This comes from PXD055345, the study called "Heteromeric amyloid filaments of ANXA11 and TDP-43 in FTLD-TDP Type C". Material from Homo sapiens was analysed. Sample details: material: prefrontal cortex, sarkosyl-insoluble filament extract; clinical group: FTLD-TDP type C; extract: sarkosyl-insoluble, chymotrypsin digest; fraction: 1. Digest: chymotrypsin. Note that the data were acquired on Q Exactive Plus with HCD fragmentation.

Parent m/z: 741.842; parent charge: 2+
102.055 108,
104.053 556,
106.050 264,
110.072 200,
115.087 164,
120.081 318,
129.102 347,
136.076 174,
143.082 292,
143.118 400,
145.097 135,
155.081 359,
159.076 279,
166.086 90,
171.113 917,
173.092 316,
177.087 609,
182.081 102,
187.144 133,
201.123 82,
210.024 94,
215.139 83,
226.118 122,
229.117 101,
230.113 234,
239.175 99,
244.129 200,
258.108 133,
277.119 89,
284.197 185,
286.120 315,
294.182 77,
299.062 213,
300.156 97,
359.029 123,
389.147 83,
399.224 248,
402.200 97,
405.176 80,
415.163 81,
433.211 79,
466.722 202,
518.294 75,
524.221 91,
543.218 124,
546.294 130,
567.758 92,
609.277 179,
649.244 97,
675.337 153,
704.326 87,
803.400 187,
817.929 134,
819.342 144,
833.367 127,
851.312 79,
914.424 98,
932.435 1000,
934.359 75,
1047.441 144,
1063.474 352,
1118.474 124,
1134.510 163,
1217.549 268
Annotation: 102.055: E immonium | 104.053: M immonium | 106.050: y1 | 115.087: internal-AA-CO | 120.081: F immonium | 143.082: internal-AA | 143.118: a2 | 145.097: internal-AT-CO | 155.081: internal-AT-H2O | 159.076: y2-H2O | 171.113: b2 | 173.092: internal-AT | 177.087: y2 | 201.123: internal-LD-CO | 226.118: internal-ATA-H2O | 229.117: internal-LD | 230.113: y3-H2O | 244.129: internal-ATA | 258.108: internal-EQ | 277.119: internal-FE | 284.197: b3 | 300.156: internal-ALD | 389.147: internal-QEM | 399.224: b4 | 402.200: y5-H2O | 405.176: internal-FEQ | 518.294: a5 | 546.294: b5 | 675.337: b6 | 803.400: b7 | 914.424: b8-H2O | 932.435: b8 | 1063.474: b9 | 1134.510: b10 | 1217.549: b11-H2O
Sequences that fit:
1. VALDFEQEMATAAS - firm, 99%
Modified residues: none | Calculated mass: 1481.6708 Da | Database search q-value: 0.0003 | Observed mass: 1481.669 Da | Termini: one end was not made by the enzyme